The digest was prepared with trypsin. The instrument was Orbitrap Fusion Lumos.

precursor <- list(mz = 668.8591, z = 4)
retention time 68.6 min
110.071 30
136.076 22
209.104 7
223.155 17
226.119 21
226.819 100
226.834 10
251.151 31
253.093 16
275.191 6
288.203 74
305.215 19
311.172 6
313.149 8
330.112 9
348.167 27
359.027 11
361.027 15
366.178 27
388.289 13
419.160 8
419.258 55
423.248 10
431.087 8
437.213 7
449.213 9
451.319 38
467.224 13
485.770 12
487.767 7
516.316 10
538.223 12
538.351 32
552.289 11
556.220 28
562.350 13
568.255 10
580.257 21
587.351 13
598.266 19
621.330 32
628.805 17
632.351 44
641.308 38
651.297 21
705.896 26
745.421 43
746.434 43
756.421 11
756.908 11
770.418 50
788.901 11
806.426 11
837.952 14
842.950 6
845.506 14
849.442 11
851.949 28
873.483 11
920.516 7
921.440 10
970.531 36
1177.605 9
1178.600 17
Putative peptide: [+304.2071]-NW[+15.9949]IDK[+304.2071]EEYPQSAAIDLR
Match confidence: very likely, 90%
Modifications: a TMTpro tag on the N-terminus, oxidation on W2 and a TMTpro tag on K5
Calculated monoisotopic mass: 2671.4103 Da
Backbone bonds with an ion: 11 of 16
Precursor neutral mass: 2671.407 Da
Residues whose order the peaks leave open: I3-D4, K5-E6, S11-A12, I14-D15, L16-R17
Explained peaks:
| m/z | ion |
|---|---|
| 136.076 | Imm-Y |
| 288.203 | y(2) |
| 305.215 | tag ion |
| 313.149 | int(PQS) |
| 419.258 | b(1) |
| 485.770 | y(9)(2+) |
| 516.316 | y(4) |
| 587.351 | y(5) |
| 621.330 | b(2) |
| 705.896 | b(6)(2+) |
| 745.421 | y(7) |
| 770.418 | b(7)(2+) |
| 806.426 | int(DK[+304.2071]EE) |
| 842.950 | b(8)-18(2+) |
| 849.442 | b(4) |
| 851.949 | b(8)(2+) |
| 873.483 | y(8) |
| 970.531 | y(9) |